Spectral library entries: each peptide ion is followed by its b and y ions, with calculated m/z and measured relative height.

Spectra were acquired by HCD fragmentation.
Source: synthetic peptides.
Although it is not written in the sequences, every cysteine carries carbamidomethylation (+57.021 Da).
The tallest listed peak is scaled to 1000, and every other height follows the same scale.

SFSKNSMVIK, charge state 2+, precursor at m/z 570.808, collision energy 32
(147.113 1000) [y1]
(235.108 460) [b2]
(260.197 540) [y2]
(322.140 90) [b3]
(326.158 10) [b6^2+]
(359.265 110) [y3]
(391.679 40) [b7^2+]
(410.241 130) [y7^2+]
(441.213 40) [b8^2+]
(450.235 30) [b4]
(453.758 750) [y8^2+]
(490.306 60) [y4]
(497.755 10) [b9^2+]
(527.292 260) [y9^2+]
(564.278 90) [b5]
(577.338 170) [y5]
(651.310 80) [b6]
(691.381 630) [y6]
(782.350 290) [b7]
(819.476 280) [y7]
(881.419 380) [b8]
(906.508 940) [y8]
(994.503 120) [b9]

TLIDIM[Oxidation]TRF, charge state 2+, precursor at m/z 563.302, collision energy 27
(166.086 40) [y1]
(215.139 650) [b2]
(322.187 20) [y2]
(328.223 50) [b3]
(342.181 30) [y5^2+]
(423.235 60) [y3]
(443.250 60) [b4]
(456.236 180) [y7^2+]
(480.763 20) [b8^2+]
(512.778 20) [y8^2+]
(570.270 140) [y4]
(683.354 210) [y5]
(798.381 730) [y6]
(911.466 1000) [y7]
(960.518 10) [b8]
(1024.550 20) [y8]

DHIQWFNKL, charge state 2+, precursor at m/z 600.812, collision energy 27
(132.102 30) [y1]
(253.093 1000) [b2]
(260.197 210) [y2]
(366.177 460) [b3]
(374.240 160) [y3]
(494.236 370) [b4]
(521.308 120) [y4]
(535.264 60) [b8^2+]
(543.298 140) [y8^2+]
(680.315 330) [b5]
(707.388 190) [y5]
(827.383 300) [b6]
(835.446 260) [y6]
(941.426 240) [b7]
(948.530 330) [y7]
(1069.521 20) [b8]

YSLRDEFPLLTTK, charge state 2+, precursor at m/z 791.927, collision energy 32
(147.113 510) [y1]
(248.160 800) [y2]
(251.103 50) [b2]
(349.208 820) [y3]
(456.217 100) [b7^2+]
(462.292 280) [y4]
(504.743 600) [b8^2+]
(520.288 70) [b4]
(561.285 240) [b9^2+]
(575.376 40) [y5]
(617.827 90) [b10^2+]
(635.315 130) [b5]
(666.880 30) [y11^2+]
(668.351 90) [b11^2+]
(672.429 220) [y6]
(764.357 320) [b6]
(819.497 80) [y7]
(911.426 980) [b7]
(948.540 30) [y8]
(1008.479 40) [b8]
(1063.567 60) [y9]
(1121.563 1000) [b9]
(1234.647 610) [b10]
(1335.694 240) [b11]
(1436.742 110) [b12]